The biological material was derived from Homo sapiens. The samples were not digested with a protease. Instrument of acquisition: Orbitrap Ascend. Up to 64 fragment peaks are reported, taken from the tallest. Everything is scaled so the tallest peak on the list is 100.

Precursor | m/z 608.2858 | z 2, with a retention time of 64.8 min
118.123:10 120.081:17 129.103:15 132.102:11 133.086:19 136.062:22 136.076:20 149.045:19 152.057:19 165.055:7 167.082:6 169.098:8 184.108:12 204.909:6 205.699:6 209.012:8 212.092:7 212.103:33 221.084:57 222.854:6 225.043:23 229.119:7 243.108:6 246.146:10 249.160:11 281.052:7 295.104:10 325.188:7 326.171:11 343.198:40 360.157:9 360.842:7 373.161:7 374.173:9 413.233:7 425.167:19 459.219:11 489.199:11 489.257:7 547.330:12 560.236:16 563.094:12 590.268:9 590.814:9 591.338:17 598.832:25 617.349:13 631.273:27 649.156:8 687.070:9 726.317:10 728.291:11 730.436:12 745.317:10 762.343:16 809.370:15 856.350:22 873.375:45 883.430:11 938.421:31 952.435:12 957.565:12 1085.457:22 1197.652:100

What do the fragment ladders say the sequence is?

Neutral precursor mass: 1214.557 Da, from m/z 608.2858 at charge 2+.

y ions, from the C-terminus, starting at water plus a proton (19.018):
y1 132.102: +113.084 = L/I
y2 246.146: +114.044 = N
y3 343.198: +97.052 = P
Last y -> MH+ (whole peptide): 872.37 = an unassigned stretch

b series read N-terminus first; origin at a proton (1.007):
b ion 374.173: +373.166 = an unassigned stretch
b ion 489.199: +115.026 = D
b ion 560.236: +71.037 = A
b ion 631.273: +71.037 = A
b ion 745.317: +114.044 = N
b ion 873.375: +128.058 = Q
Step from the last b ion to MH+ less water: 324.18 = an unassigned stretch

Combined: [373.166]DAANQPNL. These steps give only the mass of each gap. Mass does not tell L from I, so L stands for either.

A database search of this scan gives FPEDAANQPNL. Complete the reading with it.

The gap of 373.166 is FPE, calculated 373.164.
Total: 1214.557 Da calculated, 1214.557 Da from the precursor.

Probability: 0.99
Fragment matches:
120.081: F immonium
132.102: y1
229.119: y2-NH3
246.146: y2
325.188: y3-H2O
326.171: y3-NH3
343.198: y3
374.173: b3
489.199: b4
560.236: b5
631.273: b6
728.291: b7-NH3
745.317: b7
856.350: b8-NH3
873.375: b8